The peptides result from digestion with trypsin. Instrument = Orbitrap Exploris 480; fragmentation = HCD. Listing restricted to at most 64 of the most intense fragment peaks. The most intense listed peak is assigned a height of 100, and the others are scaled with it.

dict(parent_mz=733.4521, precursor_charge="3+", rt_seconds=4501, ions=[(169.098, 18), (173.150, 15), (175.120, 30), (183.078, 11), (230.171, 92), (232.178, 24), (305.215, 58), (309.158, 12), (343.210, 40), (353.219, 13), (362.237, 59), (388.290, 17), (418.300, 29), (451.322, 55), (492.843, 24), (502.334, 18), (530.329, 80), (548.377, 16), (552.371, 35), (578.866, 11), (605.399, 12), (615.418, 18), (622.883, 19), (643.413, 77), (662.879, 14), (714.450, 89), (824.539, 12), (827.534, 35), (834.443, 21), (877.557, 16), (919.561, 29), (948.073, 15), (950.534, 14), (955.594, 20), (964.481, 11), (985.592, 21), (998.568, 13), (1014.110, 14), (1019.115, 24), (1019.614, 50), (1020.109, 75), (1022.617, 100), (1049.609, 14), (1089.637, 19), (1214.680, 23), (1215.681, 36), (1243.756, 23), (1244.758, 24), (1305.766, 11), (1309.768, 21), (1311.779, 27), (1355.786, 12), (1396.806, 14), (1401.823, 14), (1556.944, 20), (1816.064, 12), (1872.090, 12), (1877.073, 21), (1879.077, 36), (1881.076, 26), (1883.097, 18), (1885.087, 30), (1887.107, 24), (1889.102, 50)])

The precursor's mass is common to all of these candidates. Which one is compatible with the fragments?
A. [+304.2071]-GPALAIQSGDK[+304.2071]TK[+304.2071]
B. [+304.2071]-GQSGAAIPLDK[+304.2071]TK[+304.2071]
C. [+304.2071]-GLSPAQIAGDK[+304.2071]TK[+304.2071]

Chosen: A ([+304.2071]-GPALAIQSGDK[+304.2071]TK[+304.2071]). The matched b and y ions number 12 for A, 5 for B and 6 for C.

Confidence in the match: very strong, 99%
Interpreted peaks:
mz,ion
305.215,cleaved tag
353.219,int. PALA
362.237,b(1)
451.322,y(1)
492.843,y(3)²⁺
502.334,a(3)
530.329,b(3)
552.371,y(2)
578.866,y(5)²⁺
615.418,a(4)
643.413,b(4)
714.450,b(5)
827.534,b(6)
955.594,b(7)
1214.680,b(10)
1243.756,y(6)
1244.758,y(6) 13C